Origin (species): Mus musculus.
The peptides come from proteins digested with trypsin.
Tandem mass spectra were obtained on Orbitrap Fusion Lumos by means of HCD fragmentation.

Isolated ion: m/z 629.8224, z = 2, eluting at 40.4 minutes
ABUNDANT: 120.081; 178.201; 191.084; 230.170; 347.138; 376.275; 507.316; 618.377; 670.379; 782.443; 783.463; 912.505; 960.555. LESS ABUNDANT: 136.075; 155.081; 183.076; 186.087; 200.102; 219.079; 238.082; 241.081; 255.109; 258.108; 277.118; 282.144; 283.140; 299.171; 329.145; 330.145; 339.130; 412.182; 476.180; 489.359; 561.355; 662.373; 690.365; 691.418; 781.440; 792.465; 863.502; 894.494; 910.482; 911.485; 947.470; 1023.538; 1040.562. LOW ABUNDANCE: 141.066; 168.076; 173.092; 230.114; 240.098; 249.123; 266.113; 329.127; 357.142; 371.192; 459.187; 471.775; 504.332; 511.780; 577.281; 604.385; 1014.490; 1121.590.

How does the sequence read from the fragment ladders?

The precursor has m/z 629.8224 and charge 2+, which gives a neutral mass of 1257.630 Da.

y series, C-terminal residue first, counted from water plus a proton (19.018):
y1 376.275: +357.257 = K(+229.16)
y2 507.316: +131.041 = M
y3 670.379: +163.063 = Y
y4 783.463: +113.084 = L/I
y5 912.505: +129.042 = E
y6 1040.562: +128.057 = Q
MH+ - last y ion: 218.08 = a gap that could be A + M(+15.99), or M + S

b series from the N-terminal end, starting value H+ (1.007):
b2 219.079: +218.072 = a gap that could be A + M(+15.99), or M + S
b3 347.138: +128.059 = Q
b4 476.180: +129.042 = E

So far the sequence reads [218.072 Da]QELYMK[+229.1629], with masses in place of the unread parts. L = Leu or Ile.

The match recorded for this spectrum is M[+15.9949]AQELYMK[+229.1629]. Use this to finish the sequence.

M[+15.9949]A weighs 218.073, for the gap of 218.072.
Total: 1257.630 Da calculated, 1257.630 Da from the precursor.

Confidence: near certain
Matched peaks:
670.379 → y3
376.275 → y1
507.316 → y2
230.170 → cleaved tag
783.463 → y4
912.505 → y5
347.138 → b3
191.084 → a2
283.140 → b3-64
136.075 → immonium Y
219.079 → b2
258.108 → internal QE
476.180 → b4
155.081 → b2-64
1040.562 → y6
894.494 → y5-18
412.182 → b4-64
1023.538 → y6-17
200.102 → internal AQ
329.145 → internal AQE
371.192 → internal QEL
511.780 → y6-18^2
230.114 → internal QE-28
329.127 → b3-18
240.098 → internal QE-18